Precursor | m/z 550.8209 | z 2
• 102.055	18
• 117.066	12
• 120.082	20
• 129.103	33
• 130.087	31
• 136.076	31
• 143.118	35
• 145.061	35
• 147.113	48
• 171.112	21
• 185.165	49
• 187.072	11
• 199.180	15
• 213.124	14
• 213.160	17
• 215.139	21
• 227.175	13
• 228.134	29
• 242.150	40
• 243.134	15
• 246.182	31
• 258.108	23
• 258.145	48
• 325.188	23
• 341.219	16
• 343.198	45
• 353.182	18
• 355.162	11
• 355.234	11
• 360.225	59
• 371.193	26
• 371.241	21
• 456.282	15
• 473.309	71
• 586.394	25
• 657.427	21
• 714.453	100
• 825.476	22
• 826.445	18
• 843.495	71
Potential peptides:
* SGLEGAILNVK [0.99]
Modifications: none
Formula: C48H85N13O16
Mass error: +3.2 ppm
Bond coverage: 9 of 10
Observed mass: 1099.627 Da
Fragment assignments: 714.453 y(7), 843.495 y(8), 473.309 y(4), 360.225 y(3), 147.113 y(1), 258.145 b(3), 343.198 y(3)-NH3, 242.150 int. GAI, 143.118 int. GL-CO, 145.061 b(2), 129.103 y(1)-H2O, 246.182 y(2), 130.087 y(1)-NH3, 228.134 int. LN, 371.193 int. LEGA, 586.394 y(5), 258.108 int. EGA, 215.139 int. LE-CO, 171.112 int. GL, 657.427 y(6), 102.055 immonium E, 341.219 int. ILN, 199.180 int. IL-CO, 456.282 y(4)-NH3, 243.134 int. LE, 227.175 int. IL, 117.066 a(2), 355.234 int. GAIL, 187.072 int. EG

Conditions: Conditions of this sample: organism: Treponema pedis; material: cell pellet. Proteolysis: trypsin. The instrument was Q Exactive.